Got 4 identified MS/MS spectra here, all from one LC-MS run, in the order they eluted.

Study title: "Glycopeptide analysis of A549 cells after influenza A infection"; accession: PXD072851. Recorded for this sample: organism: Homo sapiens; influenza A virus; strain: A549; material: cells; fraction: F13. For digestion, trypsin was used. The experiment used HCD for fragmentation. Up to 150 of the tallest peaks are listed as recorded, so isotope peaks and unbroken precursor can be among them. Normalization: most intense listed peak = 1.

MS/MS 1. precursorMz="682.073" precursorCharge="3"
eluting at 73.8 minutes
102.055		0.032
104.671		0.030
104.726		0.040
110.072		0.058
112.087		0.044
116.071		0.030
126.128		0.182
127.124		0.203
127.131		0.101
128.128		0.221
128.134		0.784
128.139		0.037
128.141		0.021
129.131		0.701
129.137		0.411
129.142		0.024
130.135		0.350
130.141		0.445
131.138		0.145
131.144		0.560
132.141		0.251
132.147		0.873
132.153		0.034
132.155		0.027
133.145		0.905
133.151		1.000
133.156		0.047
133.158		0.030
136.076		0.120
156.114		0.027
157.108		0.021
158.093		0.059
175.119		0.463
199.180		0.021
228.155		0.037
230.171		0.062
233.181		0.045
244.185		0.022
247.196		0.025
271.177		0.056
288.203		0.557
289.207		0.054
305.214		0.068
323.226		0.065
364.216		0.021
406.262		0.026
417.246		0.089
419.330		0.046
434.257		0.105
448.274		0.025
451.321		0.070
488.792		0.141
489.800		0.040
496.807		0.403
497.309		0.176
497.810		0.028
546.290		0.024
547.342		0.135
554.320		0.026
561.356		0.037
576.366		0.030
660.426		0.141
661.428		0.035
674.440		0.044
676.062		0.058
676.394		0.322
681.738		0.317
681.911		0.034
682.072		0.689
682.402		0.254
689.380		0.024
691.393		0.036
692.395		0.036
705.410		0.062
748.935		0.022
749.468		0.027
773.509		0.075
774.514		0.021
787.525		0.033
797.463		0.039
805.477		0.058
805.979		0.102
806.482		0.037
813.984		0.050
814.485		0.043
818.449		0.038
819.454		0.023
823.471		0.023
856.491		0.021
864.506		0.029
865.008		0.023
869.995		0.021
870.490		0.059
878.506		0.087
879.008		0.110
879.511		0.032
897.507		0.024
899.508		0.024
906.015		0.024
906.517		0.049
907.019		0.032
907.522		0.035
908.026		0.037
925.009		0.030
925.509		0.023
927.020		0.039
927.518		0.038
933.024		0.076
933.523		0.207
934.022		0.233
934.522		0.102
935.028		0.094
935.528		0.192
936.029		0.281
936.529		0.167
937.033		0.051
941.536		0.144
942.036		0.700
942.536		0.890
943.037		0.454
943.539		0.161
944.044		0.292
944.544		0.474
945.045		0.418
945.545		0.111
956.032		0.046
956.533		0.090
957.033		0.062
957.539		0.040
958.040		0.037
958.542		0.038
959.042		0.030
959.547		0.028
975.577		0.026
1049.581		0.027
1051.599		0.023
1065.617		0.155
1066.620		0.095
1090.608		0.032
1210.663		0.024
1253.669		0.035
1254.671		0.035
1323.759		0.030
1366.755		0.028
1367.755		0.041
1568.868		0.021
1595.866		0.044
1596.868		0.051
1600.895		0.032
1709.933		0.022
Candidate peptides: {"[TMTpro]-ELILYEK[TMTpro]EEIR picked at isotope +1": "99%"}
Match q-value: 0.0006
What each peak is: y1 (175.119) | y2 (288.203) | y3 (417.246) | y4 (546.290) | y6^2+ (554.320) | y9^2+ (748.935) | y10^2+ (805.477) | b1 (434.257) | b2 (547.342) | b3 (660.426) | b4 (773.509) | b6 (1065.617) | b7^2+ (749.468) | b8^2+ (813.984) | b9^2+ (878.506) | y1-H2O (157.108) | y1-NH3 (158.093) | y2-NH3 (271.177) | y6-NH3 (1090.608) | y7-NH3 (1253.669) | y8-NH3 (1366.755) | b9-NH3^2+ (869.995) | a1 (406.262) | p-NH3^3+ (676.062) | p^3+ (681.738) | int(EK[TMTpro]E) (691.393) | imm. E (102.055) | imm. R-NH3 (112.087) | imm. Y (136.076) | tag ion (305.214) | reporter ion (126.128) | reporter ion (127.124) | reporter ion (127.131) | reporter ion (128.128) | reporter ion (128.134) | reporter ion (128.139) | reporter ion (128.141) | reporter ion (129.131) | reporter ion (129.137) | reporter ion (129.142) | reporter ion (130.135) | reporter ion (130.141) | reporter ion (131.138) | reporter ion (131.144) | reporter ion (132.141) | reporter ion (132.147) | reporter ion (132.153) | reporter ion (132.155) | reporter ion (133.145) | reporter ion (133.151) | reporter ion (133.156) | y2 M+1 (289.207) | b3 M+1 (661.428) | p-NH3^3+ M+1 (676.394) | p^3+ M+1 (682.072) | p^3+ M+2 (682.402) | int(EK[TMTpro]E) M+1 (692.395) | b4 M+1 (774.514) | y10^2+ M+1 (805.979) | y10^2+ M+2 (806.482) | b8^2+ M+1 (814.485) | b9-NH3^2+ M+1 (870.490) | b9^2+ M+1 (879.008) | b9^2+ M+2 (879.511) | b6 M+1 (1066.620) | y7-NH3 M+1 (1254.671) | y8-NH3 M+1 (1367.755)

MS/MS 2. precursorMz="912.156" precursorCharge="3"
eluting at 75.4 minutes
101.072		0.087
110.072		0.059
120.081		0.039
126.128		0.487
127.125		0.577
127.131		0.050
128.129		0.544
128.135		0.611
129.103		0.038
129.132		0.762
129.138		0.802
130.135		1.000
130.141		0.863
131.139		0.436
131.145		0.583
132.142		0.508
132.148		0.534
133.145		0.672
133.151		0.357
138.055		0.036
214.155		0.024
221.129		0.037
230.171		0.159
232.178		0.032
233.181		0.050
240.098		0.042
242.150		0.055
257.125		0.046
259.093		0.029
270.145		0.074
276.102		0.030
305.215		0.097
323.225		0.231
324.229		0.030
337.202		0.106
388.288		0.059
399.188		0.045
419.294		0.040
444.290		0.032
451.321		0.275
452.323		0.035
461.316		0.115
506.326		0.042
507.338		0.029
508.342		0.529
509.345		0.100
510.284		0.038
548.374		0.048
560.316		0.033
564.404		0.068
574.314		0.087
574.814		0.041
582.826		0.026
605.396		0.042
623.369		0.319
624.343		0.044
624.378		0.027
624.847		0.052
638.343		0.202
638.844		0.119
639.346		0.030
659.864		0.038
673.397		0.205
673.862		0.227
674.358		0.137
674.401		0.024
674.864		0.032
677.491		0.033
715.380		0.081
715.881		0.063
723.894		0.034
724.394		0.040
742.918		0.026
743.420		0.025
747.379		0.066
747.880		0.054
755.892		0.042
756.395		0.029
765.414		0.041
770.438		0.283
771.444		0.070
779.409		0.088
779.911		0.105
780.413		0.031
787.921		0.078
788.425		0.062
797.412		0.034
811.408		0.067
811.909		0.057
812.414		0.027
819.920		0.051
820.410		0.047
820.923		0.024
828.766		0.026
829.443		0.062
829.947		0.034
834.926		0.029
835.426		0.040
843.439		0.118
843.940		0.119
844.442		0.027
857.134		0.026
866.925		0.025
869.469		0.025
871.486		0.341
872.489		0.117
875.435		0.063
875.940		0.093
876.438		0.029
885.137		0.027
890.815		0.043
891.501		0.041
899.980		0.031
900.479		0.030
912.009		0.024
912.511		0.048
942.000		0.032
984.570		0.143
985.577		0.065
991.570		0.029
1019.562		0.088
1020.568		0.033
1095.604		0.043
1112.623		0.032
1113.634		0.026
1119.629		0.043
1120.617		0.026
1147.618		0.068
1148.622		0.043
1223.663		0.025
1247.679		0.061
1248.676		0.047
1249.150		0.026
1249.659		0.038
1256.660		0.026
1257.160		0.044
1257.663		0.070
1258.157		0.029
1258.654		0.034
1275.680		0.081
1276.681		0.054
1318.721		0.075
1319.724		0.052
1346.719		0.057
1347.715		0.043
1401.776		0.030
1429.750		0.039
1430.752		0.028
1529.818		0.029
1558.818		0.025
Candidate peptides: {"[TMTpro]-RPDFAQQQAM[Oxidation]QQLTFDGK[TMTpro] picked at isotope +1": "90%"}
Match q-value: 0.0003
What each peak is: y1 (451.321) | y2 (508.342) | y3 (623.369) | y4 (770.438) | y5 (871.486) | y6 (984.570) | y7 (1112.623) | b1 (461.316) | b3 (673.397) | b3^2+ (337.202) | b5 (891.501) | b6 (1019.562) | b6^2+ (510.284) | b7 (1147.618) | b7^2+ (574.314) | b8 (1275.680) | b8^2+ (638.343) | b9 (1346.719) | b9^2+ (673.862) | b10^2+ (747.379) | b11^2+ (811.408) | b12^2+ (875.435) | y7-NH3 (1095.604) | y8-NH3 (1223.663) | b10-CH4SO (1429.750) | b12-NH3^2+ (866.925) | a6 (991.570) | a7 (1119.629) | a8 (1247.679) | a9 (1318.721) | int(QL-CO) (214.155) | int(QL) (242.150) | int(QQ) (257.125) | int(M[Oxidation]Q) (276.102) | imm. Q (101.072) | imm. F (120.081) | tag ion (305.215) | reporter ion (126.128) | reporter ion (127.125) | reporter ion (127.131) | reporter ion (128.129) | reporter ion (128.135) | reporter ion (129.132) | reporter ion (129.138) | reporter ion (130.135) | reporter ion (130.141) | reporter ion (131.139) | reporter ion (131.145) | reporter ion (132.142) | reporter ion (132.148) | reporter ion (133.145) | reporter ion (133.151) | y1 M+1 (452.323) | y2 M+1 (509.345) | b7^2+ M+1 (574.814) | y3 M+1 (624.378) | b8^2+ M+1 (638.844) | b8^2+ M+2 (639.346) | b9^2+ M+1 (674.358) | b3 M+1 (674.401) | b9^2+ M+2 (674.864) | b10^2+ M+1 (747.880) | y4 M+1 (771.444) | b11^2+ M+1 (811.909) | b11^2+ M+2 (812.414) | y5 M+1 (872.489) | b12^2+ M+1 (875.940) | b12^2+ M+2 (876.438) | y6 M+1 (985.577) | b6 M+1 (1020.568) | y7 M+1 (1113.634) | b7 M+1 (1148.622) | a8 M+1 (1248.676) | b8 M+1 (1276.681) | a9 M+1 (1319.724) | b9 M+1 (1347.715) | b10-CH4SO M+1 (1430.752)

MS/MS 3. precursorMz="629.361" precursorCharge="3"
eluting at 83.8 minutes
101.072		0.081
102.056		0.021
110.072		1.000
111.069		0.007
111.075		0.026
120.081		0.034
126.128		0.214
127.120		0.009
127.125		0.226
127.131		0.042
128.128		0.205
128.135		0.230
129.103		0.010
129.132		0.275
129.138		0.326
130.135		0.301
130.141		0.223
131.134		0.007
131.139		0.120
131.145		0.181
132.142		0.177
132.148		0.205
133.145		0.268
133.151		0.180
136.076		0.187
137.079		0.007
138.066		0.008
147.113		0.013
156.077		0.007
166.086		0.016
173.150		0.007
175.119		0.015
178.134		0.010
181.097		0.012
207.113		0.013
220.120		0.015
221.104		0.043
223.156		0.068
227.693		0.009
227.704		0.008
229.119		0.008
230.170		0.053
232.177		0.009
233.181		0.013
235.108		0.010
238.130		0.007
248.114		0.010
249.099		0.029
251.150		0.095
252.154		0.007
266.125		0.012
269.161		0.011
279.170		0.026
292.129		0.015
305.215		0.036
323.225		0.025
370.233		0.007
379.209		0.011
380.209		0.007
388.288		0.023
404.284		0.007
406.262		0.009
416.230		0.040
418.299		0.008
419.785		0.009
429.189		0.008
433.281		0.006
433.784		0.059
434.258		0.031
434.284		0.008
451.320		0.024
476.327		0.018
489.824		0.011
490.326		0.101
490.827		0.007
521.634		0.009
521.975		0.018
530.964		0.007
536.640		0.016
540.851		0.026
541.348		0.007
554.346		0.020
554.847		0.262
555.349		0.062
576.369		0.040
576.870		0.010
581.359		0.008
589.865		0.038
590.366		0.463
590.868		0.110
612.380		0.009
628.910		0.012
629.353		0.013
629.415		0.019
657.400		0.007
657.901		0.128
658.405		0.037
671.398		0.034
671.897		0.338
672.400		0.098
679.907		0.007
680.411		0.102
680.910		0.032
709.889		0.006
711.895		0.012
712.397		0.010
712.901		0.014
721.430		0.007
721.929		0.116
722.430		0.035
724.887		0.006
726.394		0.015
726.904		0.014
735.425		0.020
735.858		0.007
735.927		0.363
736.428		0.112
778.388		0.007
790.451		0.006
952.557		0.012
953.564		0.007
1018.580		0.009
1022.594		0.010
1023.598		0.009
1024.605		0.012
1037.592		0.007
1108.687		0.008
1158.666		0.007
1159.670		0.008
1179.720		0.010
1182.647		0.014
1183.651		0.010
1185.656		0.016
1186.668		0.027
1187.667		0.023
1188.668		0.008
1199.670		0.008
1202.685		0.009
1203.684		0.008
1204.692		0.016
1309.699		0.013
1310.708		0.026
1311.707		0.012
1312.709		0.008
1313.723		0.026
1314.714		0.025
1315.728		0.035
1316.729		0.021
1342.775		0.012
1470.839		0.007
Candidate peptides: {"[TMTpro]-EK[TMTpro]LEAYQHLF": "99%"}
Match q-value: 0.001
What each peak is: y1 (166.086) | y2 (279.170) | y3 (416.230) | y6 (778.388) | b1 (434.258) | b2^2+ (433.784) | b3^2+ (490.326) | b4 (1108.687) | b4^2+ (554.847) | b5 (1179.720) | b5^2+ (590.366) | b6^2+ (671.897) | b7 (1470.839) | b7^2+ (735.927) | b5-H2O^2+ (581.359) | a1 (406.262) | int(AY-CO) (207.113) | int(HL-CO) (223.156) | int(AY) (235.108) | int(QH-CO) (238.130) | int(HL) (251.150) | int(QH) (266.125) | int(YQ) (292.129) | int(QHL) (379.209) | int(YQH) (429.189) | imm. Q (101.072) | imm. E (102.056) | imm. H (110.072) | imm. F (120.081) | imm. Y (136.076) | tag ion (305.215) | reporter ion (126.128) | reporter ion (127.120) | reporter ion (127.125) | reporter ion (127.131) | reporter ion (128.128) | reporter ion (128.135) | reporter ion (129.132) | reporter ion (129.138) | reporter ion (130.135) | reporter ion (130.141) | reporter ion (131.134) | reporter ion (131.139) | reporter ion (131.145) | reporter ion (132.142) | reporter ion (132.148) | reporter ion (133.145) | reporter ion (133.151) | imm. H M+1 (111.075) | imm. Y M+1 (137.079) | int(HL) M+1 (252.154) | b2^2+ M+1 (434.284) | b3^2+ M+1 (490.827) | b4^2+ M+1 (555.349) | b5^2+ M+1 (590.868) | b6^2+ M+1 (672.400) | b7^2+ M+1 (736.428)

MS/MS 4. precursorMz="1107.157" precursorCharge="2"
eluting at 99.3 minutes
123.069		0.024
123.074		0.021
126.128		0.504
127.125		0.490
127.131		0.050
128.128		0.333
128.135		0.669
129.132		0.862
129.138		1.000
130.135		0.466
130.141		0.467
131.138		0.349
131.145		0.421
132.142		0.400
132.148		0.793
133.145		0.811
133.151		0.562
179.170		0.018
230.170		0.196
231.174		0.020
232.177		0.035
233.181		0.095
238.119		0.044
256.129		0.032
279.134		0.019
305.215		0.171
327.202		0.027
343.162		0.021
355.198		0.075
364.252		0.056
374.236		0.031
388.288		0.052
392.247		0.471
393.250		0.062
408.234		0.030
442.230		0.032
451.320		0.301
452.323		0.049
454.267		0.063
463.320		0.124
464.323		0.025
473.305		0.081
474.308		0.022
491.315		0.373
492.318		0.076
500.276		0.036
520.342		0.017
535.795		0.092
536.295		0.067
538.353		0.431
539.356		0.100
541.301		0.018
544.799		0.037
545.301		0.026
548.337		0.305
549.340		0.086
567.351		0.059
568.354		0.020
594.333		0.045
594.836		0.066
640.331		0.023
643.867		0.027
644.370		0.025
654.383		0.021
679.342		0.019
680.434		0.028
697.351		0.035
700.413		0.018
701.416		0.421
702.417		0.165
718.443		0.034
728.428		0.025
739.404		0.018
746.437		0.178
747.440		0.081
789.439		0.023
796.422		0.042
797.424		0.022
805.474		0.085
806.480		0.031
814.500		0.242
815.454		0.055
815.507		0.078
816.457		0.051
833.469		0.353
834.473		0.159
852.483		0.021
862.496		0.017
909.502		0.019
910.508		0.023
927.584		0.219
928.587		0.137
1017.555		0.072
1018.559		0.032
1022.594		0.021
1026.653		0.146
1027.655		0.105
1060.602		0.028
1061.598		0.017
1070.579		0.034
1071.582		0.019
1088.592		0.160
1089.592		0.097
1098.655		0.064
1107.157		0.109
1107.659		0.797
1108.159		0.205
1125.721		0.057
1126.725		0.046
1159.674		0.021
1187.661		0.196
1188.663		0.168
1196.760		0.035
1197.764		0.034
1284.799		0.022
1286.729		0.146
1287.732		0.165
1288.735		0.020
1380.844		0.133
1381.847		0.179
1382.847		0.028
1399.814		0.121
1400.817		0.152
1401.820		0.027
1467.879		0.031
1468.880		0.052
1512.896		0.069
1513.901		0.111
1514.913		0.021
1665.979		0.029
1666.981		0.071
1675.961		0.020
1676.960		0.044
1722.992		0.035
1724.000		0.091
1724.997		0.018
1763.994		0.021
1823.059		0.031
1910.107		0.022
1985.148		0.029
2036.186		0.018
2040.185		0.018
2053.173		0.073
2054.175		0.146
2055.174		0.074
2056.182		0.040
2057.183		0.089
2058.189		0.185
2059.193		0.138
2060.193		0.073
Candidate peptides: {"[TMTpro]-SVGPTSPSAVVLLYSK[TMTpro]": "99%"}
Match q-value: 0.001
What each peak is: y1 (451.320) | y2 (538.353) | y3 (701.416) | y4 (814.500) | y5 (927.584) | y6 (1026.653) | y7 (1125.721) | y8 (1196.760) | y10 (1380.844) | y11 (1467.879) | y13 (1665.979) | y14 (1722.992) | b1 (392.247) | b2 (491.315) | b3 (548.337) | b5 (746.437) | b6 (833.469) | b8 (1017.555) | b9 (1088.592) | b10 (1187.661) | b11 (1286.729) | b12 (1399.814) | b13 (1512.896) | b14 (1675.961) | b2-H2O (473.305) | b5-H2O (728.428) | b6-H2O (815.454) | b9-H2O (1070.579) | a1 (364.252) | a2 (463.320) | a3 (520.342) | a5 (718.443) | a6 (805.474) | a9 (1060.602) | p^2+ (1107.157) | int(GPT-H2O) (238.119) | int(GPT) (256.129) | int(GPTS) (343.162) | int(VGPT) (355.198) | int(PSAVV) (454.267) | int(PSAVVL) (567.351) | tag ion (305.215) | reporter ion (126.128) | reporter ion (127.125) | reporter ion (127.131) | reporter ion (128.128) | reporter ion (128.135) | reporter ion (129.132) | reporter ion (129.138) | reporter ion (130.135) | reporter ion (130.141) | reporter ion (131.138) | reporter ion (131.145) | reporter ion (132.142) | reporter ion (132.148) | reporter ion (133.145) | reporter ion (133.151) | b1 M+1 (393.250) | y1 M+1 (452.323) | a2 M+1 (464.323) | b2-H2O M+1 (474.308) | b2 M+1 (492.318) | y2 M+1 (539.356) | b3 M+1 (549.340) | int(PSAVVL) M+1 (568.354) | y3 M+1 (702.417) | b5 M+1 (747.440) | a6 M+1 (806.480) | y4 M+1 (815.507) | b6-H2O M+1 (816.457) | b6 M+1 (834.473) | y5 M+1 (928.587) | b8 M+1 (1018.559) | y6 M+1 (1027.655) | a9 M+1 (1061.598) | b9-H2O M+1 (1071.582) | b9 M+1 (1089.592) | y7 M+1 (1126.725) | b10 M+1 (1188.663) | y8 M+1 (1197.764) | b11 M+1 (1287.732) | b11 M+2 (1288.735) | y10 M+1 (1381.847) | y10 M+2 (1382.847) | b12 M+1 (1400.817) | b12 M+2 (1401.820) | y11 M+1 (1468.880) | b13 M+1 (1513.901) | b13 M+2 (1514.913)